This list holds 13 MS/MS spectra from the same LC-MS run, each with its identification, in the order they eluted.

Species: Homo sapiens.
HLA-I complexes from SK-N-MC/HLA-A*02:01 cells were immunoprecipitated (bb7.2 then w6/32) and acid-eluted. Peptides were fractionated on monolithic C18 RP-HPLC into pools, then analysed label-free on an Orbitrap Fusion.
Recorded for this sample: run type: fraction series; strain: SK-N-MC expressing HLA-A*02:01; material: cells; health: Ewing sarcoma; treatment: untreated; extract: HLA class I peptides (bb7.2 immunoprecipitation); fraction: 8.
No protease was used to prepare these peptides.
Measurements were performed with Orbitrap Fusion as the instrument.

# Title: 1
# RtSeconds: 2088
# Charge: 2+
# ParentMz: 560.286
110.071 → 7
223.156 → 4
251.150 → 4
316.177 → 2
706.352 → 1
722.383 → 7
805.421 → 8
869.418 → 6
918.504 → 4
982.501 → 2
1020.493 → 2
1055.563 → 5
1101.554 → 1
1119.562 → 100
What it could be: {"HLM(ox)PTRYSV": "90%"}
Mods: oxidation on M3
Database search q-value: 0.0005
Organism: Homo sapiens
Stretches of unproven order: P4-V9
Fragment matches:
Imm-H: 110.071
a2: 223.156
b2: 251.150
y6: 722.383
y7-CH4SO: 805.421
y7: 869.418
y8-CH4SO: 918.504
y8: 982.501
parent: 1119.562

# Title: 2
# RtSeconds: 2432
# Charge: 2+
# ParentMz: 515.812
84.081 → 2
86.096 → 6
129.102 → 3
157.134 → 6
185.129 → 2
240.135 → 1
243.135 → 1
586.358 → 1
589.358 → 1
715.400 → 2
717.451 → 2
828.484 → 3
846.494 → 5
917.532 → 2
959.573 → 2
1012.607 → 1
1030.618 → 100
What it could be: {"ALEKKLSEL": "99%"}
Mods: none
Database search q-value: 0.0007
Stretches of unproven order: K5-L9
Fragment matches:
Imm-K-NH3: 84.081
Imm-L/I: 86.096
a2: 157.134
b2: 185.129
y2-H2O: 243.135
y5: 589.358
y6: 717.451
y7-H2O: 828.484
y7: 846.494
y8: 959.573
parent: 1030.618

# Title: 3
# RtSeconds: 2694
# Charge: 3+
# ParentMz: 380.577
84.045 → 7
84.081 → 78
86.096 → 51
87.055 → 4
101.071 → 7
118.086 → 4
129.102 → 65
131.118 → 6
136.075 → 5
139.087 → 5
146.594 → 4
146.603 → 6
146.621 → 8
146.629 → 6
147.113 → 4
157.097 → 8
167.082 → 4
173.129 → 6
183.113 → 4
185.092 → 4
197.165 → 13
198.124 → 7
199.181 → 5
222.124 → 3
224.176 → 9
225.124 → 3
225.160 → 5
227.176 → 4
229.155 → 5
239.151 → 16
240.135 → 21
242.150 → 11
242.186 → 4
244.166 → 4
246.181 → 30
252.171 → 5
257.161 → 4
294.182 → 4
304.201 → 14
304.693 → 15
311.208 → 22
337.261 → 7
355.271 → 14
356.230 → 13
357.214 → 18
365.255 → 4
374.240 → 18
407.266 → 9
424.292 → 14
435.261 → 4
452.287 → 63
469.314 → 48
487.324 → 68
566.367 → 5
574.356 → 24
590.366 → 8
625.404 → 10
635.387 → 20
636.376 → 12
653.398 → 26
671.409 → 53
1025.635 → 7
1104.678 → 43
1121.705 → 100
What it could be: {"KLLNPSLQKV": "99%"}
Mods: none
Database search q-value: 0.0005
Organism: Homo sapiens
Stretches of unproven order: K1-L2
Fragment matches:
Imm-Q-NH3: 84.045
Imm-K-NH3: 84.081
Imm-L/I: 86.096
Imm-N: 87.055
Imm-Q: 101.071
y1: 118.086
internal PS-CO: 157.097
internal PS-H2O: 167.082
internal PS: 185.092
internal LL-CO: 199.181
b2-H2O: 224.176
b2-NH3: 225.160
internal LL: 227.176
y2-NH3: 229.155
internal LQ: 242.150
b2: 242.186
y4++: 244.166
y2: 246.181
internal QK: 257.161
b3-H2O: 337.261
b3: 355.271
y3-H2O: 356.230
y3-NH3: 357.214
y3: 374.240
b4-NH3: 452.287
b4: 469.314
y4: 487.324
b5: 566.367
y5: 574.356
a6: 625.404
b6-H2O: 635.387
b6-NH3: 636.376
b6: 653.398
y6: 671.409

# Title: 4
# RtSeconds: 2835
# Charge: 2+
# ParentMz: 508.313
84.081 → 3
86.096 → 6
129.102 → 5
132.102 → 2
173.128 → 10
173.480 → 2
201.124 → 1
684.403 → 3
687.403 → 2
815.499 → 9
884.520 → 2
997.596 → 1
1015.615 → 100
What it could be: {"SIKDKLQAI": "90%", "VTKQELKGL": "5%"}
More than one sequence is compatible with the scan.
Mods: none
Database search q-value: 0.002
Organism: Homo sapiens
Stretches of unproven order: S1-I2, D4-A8
Fragment matches (best match):
Imm-K-NH3: 84.081
Imm-L/I: 86.096
y1: 132.102
a2: 173.128
b2: 201.124
y6: 687.403
y7: 815.499
b8: 884.520
parent: 1015.615

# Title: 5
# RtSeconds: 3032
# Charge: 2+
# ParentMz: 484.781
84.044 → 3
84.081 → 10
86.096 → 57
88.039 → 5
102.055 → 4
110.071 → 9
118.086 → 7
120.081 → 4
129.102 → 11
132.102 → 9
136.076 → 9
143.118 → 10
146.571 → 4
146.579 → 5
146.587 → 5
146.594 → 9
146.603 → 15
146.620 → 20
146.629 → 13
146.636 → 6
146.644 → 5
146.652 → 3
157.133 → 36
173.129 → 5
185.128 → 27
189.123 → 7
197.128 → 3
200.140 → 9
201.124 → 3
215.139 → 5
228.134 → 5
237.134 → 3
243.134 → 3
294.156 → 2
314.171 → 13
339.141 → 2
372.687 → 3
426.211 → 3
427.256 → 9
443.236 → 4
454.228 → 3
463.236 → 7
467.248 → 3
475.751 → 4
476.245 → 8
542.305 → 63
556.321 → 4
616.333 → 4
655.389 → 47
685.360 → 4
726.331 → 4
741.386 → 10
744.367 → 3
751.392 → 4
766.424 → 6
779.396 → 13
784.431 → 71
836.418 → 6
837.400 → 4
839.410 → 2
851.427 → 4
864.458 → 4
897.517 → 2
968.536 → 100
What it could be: {"ALELGPRNV": "99%"}
Mods: none
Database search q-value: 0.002
Organism: Homo sapiens
Stretches of unproven order: G5-N8
Fragment matches:
Imm-E-H2O: 84.044
Imm-L/I: 86.096
Imm-E: 102.055
y1: 118.086
a2: 157.133
b2: 185.128
internal LE-CO: 215.139
internal LE: 243.134
b3: 314.171
b4: 427.256
y5: 542.305
y6: 655.389
y7-H2O: 766.424
y7: 784.431
y8: 897.517

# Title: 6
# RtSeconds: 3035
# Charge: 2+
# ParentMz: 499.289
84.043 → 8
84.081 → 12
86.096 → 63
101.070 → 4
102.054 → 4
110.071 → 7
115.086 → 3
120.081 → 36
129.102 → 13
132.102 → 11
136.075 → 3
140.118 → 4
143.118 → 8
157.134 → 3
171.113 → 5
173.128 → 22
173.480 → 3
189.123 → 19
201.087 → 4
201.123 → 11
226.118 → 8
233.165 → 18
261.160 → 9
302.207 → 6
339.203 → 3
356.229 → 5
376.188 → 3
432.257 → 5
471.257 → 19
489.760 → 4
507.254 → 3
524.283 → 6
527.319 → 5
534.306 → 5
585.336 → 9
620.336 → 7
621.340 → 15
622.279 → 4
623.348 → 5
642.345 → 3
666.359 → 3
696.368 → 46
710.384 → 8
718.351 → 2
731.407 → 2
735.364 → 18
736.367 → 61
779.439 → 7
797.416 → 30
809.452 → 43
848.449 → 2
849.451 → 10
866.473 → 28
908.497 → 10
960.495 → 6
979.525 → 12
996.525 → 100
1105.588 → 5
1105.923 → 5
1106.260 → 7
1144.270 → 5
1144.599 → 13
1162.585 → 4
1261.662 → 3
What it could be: {"KQVDPQLGL": "99%"}
Mods: none
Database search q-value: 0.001
Organism: Homo sapiens
Stretches of unproven order: K1-V3, P5-Q6
Fragment matches:
Imm-K-NH3: 84.081
Imm-L/I: 86.096
Imm-Q: 101.070
y1: 132.102
y2-H2O: 171.113
y2: 189.123
y3: 302.207
b3-NH3: 339.203
b3: 356.229
b4: 471.257
y5: 527.319
y6: 642.345
b6: 696.368
b7: 809.452
b8-NH3: 849.451
b8: 866.473
Further peaks fit a co-eluting peptide: FLDSTGSRL (2+), giving b2 261.160, b3 376.188, y4 432.257, y6 620.336, y7 735.364, y8 848.449

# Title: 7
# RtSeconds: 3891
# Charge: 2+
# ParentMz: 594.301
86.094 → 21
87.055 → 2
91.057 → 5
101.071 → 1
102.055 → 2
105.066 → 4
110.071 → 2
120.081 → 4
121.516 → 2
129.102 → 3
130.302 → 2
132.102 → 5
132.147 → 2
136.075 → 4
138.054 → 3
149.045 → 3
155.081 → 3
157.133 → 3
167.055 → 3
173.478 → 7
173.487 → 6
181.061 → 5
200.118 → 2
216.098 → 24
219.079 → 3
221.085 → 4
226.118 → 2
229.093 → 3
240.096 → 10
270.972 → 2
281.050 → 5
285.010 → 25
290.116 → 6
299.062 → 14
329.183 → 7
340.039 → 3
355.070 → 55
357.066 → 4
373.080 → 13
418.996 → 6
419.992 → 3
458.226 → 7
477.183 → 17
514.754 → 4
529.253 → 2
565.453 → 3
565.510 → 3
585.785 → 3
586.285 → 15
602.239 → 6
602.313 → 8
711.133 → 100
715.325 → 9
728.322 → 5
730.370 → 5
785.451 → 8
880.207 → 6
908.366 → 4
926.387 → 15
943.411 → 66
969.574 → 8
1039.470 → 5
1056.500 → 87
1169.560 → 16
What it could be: {"SQLEQENNLL": "99%"}
Mods: none
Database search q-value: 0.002
Organism: Homo sapiens
Stretches of unproven order: S1-Q2
Fragment matches:
Imm-L/I: 86.094
Imm-N: 87.055
Imm-Q: 101.071
Imm-E: 102.055
y1: 132.102
b2: 216.098
internal NN: 229.093
b3: 329.183
b4: 458.226
parent-NH3++: 585.785
b5: 586.285
y5: 602.313
b6: 715.325
y6: 730.370
b8-NH3: 926.387
b8: 943.411
b9-NH3: 1039.470
b9: 1056.500

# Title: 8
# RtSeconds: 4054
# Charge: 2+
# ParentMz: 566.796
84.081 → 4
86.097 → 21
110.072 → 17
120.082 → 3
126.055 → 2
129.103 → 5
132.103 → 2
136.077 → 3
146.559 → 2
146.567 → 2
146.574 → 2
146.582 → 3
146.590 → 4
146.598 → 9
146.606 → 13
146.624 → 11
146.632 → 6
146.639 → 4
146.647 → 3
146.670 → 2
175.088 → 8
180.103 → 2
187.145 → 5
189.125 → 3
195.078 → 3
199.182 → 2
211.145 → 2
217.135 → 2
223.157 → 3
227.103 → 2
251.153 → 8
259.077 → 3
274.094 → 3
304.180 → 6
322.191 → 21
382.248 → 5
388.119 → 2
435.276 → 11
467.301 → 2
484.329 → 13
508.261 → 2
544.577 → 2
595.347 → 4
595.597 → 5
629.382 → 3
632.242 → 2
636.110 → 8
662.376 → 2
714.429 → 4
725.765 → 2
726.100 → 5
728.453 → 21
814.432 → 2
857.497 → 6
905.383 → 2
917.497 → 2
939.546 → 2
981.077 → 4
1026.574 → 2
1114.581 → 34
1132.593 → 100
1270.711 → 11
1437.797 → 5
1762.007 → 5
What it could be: {"QM(ox)EPFPLRV": "99%"}
Mods: oxidation on M2
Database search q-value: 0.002
Organism: Homo sapiens
Stretches of unproven order: Q1-M2, P4-F5, P6-R8
Fragment matches:
Imm-L/I: 86.097
Imm-F: 120.082
b2-NH3: 259.077
b3-NH3: 388.119
y4-NH3: 467.301
y4: 484.329
b8++: 508.261
b5-NH3: 632.242
y6: 728.453
y7: 857.497

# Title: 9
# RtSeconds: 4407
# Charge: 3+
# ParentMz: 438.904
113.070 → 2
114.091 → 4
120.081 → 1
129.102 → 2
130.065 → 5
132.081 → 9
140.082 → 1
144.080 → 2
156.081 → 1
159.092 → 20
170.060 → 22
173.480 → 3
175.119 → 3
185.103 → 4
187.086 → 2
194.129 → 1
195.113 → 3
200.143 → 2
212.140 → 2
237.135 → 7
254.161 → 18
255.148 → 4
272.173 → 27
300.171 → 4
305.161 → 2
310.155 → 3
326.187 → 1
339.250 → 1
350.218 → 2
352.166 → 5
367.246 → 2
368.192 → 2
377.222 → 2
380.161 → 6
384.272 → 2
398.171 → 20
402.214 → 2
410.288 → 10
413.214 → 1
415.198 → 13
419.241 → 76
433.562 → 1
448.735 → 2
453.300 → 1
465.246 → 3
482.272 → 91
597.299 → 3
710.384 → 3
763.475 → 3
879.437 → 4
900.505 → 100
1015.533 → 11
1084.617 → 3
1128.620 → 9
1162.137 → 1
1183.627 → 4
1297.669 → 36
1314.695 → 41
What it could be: {"WLDPRLDPRF": "90%"}
Mods: none
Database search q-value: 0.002
Organism: Homo sapiens
Stretches of unproven order: P4-D7, P8-F10
Fragment matches:
Imm-F: 120.081
Imm-W: 159.092
internal PR: 254.161
a2: 272.173
b2: 300.171
y2-NH3: 305.161
internal PRL: 367.246
y3-NH3: 402.214
b3: 415.198
y3: 419.241
b7++: 448.735
internal LDPR: 482.272
b7-NH3: 879.437
y7: 900.505
y8: 1015.533
y9: 1128.620
parent: 1314.695

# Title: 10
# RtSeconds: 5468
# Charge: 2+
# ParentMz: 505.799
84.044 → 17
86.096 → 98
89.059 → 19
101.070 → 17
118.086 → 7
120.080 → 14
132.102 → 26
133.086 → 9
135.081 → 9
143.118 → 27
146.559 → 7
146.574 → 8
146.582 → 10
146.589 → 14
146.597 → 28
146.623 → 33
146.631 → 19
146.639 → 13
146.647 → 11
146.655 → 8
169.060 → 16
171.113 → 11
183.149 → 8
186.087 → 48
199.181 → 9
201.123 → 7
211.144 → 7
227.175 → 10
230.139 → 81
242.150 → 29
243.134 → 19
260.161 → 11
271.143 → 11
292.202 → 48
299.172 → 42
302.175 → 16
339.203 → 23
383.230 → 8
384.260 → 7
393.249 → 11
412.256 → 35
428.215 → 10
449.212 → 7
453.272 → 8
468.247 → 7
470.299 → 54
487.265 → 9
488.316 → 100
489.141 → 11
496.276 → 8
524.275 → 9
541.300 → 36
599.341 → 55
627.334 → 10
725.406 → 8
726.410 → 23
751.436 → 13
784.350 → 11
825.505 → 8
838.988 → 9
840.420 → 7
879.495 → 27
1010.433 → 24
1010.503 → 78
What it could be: {"GQLIEPLQI": "99%"}
Mods: none
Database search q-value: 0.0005
Organism: Homo sapiens
Stretches of unproven order: G1-Q2, P6-L7
Fragment matches:
Imm-E-H2O: 84.044
Imm-L/I: 86.096
Imm-Q: 101.070
y1: 132.102
b2-NH3: 169.060
b2: 186.087
y2-H2O: 242.150
y2-NH3: 243.134
y2: 260.161
b3: 299.172
internal PLQ: 339.203
a4: 384.260
b4: 412.256
y4-NH3: 453.272
internal EPLQ: 468.247
y4: 470.299
b5-NH3: 524.275
b5: 541.300
y5: 599.341
b7: 751.436
y7: 825.505
b8: 879.495

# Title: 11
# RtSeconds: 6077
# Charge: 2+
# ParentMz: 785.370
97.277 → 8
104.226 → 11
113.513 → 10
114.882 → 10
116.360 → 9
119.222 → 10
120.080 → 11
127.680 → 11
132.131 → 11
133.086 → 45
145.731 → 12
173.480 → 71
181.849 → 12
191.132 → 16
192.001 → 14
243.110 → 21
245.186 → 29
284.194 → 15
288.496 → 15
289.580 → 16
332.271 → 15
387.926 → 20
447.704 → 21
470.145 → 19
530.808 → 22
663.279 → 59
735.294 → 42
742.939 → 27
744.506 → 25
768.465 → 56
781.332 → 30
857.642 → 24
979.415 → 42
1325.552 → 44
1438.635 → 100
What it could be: {"NQFDTEMLQAM(ox)IL": "85%", "NQFDTEM(ox)LQAMIL": "5%"}
The site of the modification is ambiguous.
Mods: oxidation on M11
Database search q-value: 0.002
Stretches of unproven order: N1-Q2, F3-E6, M7-L8, Q9-M11
Fragment matches (best match):
Imm-F: 120.080
b2: 243.110
y2: 245.186
b6: 735.294
b8: 979.415
b11: 1325.552
b12: 1438.635

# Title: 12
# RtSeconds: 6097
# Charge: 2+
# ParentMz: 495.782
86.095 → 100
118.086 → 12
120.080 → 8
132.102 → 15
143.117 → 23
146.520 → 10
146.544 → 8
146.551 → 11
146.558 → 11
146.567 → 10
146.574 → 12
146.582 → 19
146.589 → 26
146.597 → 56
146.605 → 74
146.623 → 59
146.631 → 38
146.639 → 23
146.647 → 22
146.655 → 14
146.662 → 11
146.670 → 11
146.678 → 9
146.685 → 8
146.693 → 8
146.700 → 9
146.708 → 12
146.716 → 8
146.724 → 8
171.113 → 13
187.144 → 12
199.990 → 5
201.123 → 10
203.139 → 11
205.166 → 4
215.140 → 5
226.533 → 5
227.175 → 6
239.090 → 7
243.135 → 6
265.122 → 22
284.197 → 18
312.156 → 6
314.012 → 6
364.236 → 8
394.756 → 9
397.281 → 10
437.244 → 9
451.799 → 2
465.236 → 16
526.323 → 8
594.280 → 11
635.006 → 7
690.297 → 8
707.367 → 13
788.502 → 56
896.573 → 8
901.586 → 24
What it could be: {"GLLLESIM(ox)V": "99%"}
Mods: oxidation on M8
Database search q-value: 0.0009
Organism: Homo sapiens
Stretches of unproven order: G1-L2, S6-I7
Fragment matches:
Imm-L/I: 86.095
y1: 118.086
a2: 143.117
b2: 171.113
y2-CH4SO: 201.123
y2: 265.122
b3: 284.197
b4: 397.281
y4: 465.236
b5: 526.323
y5: 594.280
y6: 707.367

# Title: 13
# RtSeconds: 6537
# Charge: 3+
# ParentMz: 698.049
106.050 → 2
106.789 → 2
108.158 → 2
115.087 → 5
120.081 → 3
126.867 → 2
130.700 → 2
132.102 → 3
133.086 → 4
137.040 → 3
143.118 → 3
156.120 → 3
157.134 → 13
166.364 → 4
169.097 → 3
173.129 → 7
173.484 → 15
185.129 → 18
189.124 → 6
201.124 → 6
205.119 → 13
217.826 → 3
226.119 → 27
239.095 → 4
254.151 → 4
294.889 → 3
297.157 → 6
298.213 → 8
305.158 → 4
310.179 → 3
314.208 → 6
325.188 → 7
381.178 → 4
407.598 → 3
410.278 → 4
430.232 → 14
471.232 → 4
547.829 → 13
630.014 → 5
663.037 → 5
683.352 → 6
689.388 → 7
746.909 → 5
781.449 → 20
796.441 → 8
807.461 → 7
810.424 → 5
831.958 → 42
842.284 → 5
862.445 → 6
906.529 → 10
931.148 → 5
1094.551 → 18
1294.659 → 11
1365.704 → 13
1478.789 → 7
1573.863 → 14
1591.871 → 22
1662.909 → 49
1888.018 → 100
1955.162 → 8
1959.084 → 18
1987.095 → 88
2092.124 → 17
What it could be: {"ALLASLTENLIDHTVAPQVS": "90%"}
Mods: none
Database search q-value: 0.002
Organism: Homo sapiens
Stretches of unproven order: A1-L2, S5-T14, P17-Q18
Fragment matches:
y1: 106.050
a2: 157.134
internal AP: 169.097
internal SL-CO: 173.129
b2: 185.129
internal SL: 201.124
y2: 205.119
internal PQ: 226.119
internal APQ: 297.157
b3: 298.213
internal PQV: 325.188
y4: 430.232
b14++: 746.909
b8-H2O: 781.449
b15++: 796.441
y15-NH3++: 810.424
b16++: 831.958
y16++: 862.445
b15-H2O: 1573.863
b15: 1591.871
b16: 1662.909
b18: 1888.018
a19: 1959.084
b19: 1987.095
parent: 2092.124